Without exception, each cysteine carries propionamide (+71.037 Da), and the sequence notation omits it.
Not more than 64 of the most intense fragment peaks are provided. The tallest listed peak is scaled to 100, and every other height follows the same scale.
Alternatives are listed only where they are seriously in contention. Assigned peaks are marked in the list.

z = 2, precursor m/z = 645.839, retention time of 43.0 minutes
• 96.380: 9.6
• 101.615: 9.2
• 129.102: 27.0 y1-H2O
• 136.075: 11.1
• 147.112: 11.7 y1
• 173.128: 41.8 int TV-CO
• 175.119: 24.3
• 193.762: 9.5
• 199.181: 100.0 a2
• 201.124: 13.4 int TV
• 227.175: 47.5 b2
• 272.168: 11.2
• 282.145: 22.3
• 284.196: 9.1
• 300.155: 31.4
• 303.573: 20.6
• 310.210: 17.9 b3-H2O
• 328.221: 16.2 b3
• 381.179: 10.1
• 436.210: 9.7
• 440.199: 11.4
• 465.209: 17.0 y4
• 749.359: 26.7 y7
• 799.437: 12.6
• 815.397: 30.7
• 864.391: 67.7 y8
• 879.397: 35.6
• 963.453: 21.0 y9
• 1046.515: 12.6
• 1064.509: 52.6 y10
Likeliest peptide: LITVDGNICSGK
Est. probability: 99%
Also possible: nothing close
Molecular formula: C54H95N15O19S; Calculated monoisotopic mass: 1289.6649 Da; Share of listed intensity explained: 62%; Bonds covered: 6 of 11; Species: Bos taurus; Precursor neutral mass: 1289.663 Da; Order not shown by the fragments: G6-I8, C9-G11

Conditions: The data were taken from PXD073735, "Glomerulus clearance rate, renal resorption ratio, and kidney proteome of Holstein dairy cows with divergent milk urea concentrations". The origin of the sample is Bos taurus. Sample details: strain: German Holstein; material: kidney cortex and medulla; medium: total mixed ration, 15% crude protein. The enzyme used for digestion was trypsin. Acquired on Q Exactive HF.